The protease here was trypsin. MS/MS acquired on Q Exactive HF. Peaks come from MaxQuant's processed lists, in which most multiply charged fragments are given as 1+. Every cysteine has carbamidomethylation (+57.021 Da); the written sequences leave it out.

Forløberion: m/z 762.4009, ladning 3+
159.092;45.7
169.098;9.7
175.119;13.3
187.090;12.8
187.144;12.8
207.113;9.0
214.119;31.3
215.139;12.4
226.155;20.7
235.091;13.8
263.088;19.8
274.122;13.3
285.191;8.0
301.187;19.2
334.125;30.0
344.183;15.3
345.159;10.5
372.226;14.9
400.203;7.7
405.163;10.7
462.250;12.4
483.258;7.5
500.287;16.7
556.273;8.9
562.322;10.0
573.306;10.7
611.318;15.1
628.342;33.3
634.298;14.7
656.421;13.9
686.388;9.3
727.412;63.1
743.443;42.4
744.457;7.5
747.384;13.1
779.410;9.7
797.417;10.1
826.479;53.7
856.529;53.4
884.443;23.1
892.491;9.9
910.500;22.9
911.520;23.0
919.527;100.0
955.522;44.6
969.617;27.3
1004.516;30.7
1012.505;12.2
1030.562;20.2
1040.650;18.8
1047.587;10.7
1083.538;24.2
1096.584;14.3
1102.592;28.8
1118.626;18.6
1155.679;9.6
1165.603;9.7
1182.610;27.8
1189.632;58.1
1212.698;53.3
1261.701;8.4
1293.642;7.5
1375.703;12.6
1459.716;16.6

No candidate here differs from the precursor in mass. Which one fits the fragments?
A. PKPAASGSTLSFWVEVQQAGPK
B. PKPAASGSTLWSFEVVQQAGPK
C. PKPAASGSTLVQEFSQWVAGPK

B, that is, PKPAASGSTLWSFEVVQQAGPK. Matched b and y fragment ions: 10 for A, 15 for B and 6 for C.

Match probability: 0.99
Assignments:
imm(W)	159.09
int. PA	169.10
int. TL-CO	187.14
int. TL	215.14
b2	226.16
y3	301.19
y4	372.23
y5-NH3	483.26
y5	500.29
y6-NH3	611.32
y6	628.34
y7	727.41
b9-H2O	779.41
b9	797.42
y8	826.48
b10-H2O	892.49
b10	910.50
y9	955.52
b11	1096.58
y10	1102.59
b12-H2O	1165.60
y11	1189.63
y12	1375.70
b14	1459.72